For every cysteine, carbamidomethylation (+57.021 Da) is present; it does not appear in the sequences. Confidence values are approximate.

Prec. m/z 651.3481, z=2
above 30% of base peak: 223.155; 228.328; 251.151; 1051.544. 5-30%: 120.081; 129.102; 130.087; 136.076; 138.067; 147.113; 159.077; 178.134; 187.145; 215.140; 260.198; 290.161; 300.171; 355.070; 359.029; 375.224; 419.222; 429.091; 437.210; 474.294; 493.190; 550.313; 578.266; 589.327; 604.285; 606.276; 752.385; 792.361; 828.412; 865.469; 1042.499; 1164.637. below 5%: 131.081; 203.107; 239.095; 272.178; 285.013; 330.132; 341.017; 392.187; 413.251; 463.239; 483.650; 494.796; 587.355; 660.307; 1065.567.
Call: HIWLYDVDLK (confidence 99%)
Modified residues: none | Theoretical neutral mass: 1300.6816 Da | Bond coverage: 9 of 9 | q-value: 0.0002 | Protein's organism: Kingella kingae | Neutral mass: 1300.682 Da
Annotation:
ion	m/z
y1	147.113
y2	260.198
y3	375.224
y4	474.294
y5	589.327
y6	752.385
y7	865.469
y8	1051.544
y9	1164.637
b2	251.151
b4	550.313
b6	828.412
b8	1042.499
y1-H2O	129.102
y1-NH3	130.087
b3-H2O	419.222
a2	223.155
IW-CO internal	272.178
IW internal	300.171
DVD internal	330.132
WLY internal	463.239
WLYD internal	578.266
imm(Y)	136.076

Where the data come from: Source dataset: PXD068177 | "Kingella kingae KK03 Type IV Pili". The sample under study is from Kingella kingae PYKK081. Sample conditions: strain: KK03; genotype: wild type; material: purified type IV pili; medium: chocolate agar. Enzymatic digestion was performed using trypsin. Which instrument? Orbitrap Exploris 480.